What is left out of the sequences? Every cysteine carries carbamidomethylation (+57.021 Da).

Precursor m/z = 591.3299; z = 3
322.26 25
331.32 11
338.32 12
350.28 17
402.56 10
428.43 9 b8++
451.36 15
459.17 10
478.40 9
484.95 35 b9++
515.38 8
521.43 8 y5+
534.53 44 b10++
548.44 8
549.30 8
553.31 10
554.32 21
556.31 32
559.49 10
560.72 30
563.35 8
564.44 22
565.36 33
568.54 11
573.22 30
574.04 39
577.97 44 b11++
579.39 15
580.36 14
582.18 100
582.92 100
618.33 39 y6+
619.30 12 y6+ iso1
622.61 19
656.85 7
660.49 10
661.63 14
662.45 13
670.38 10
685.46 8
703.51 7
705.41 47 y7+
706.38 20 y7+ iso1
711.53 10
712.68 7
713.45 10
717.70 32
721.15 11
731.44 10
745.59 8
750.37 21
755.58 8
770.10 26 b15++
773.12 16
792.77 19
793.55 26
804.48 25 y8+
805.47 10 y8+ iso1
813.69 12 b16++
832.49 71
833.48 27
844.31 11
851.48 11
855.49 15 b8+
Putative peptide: GKDLQEAILVSPMGVSK
Posterior probability: 90%
Modifications: none; Molecular formula: C77H134N20O25S; Calculated mass: 1770.9550 Da; Error: +7.3 ppm; Intensity explained: 26%; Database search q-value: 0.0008; Residues the ladder does not order: G1-I8, M13-V15

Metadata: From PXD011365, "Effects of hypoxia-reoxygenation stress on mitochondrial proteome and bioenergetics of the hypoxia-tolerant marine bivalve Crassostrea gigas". Taxonomy: Magallana gigas. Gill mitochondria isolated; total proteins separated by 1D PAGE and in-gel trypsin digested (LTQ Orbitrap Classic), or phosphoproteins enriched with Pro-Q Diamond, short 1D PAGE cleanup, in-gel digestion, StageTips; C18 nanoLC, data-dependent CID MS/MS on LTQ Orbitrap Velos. Recorded for this sample: material: gill mitochondria; extract: phosphoprotein-enriched mitochondrial proteins. Enzyme: trypsin. MS2 resolution: low (0.5 m/z tolerance).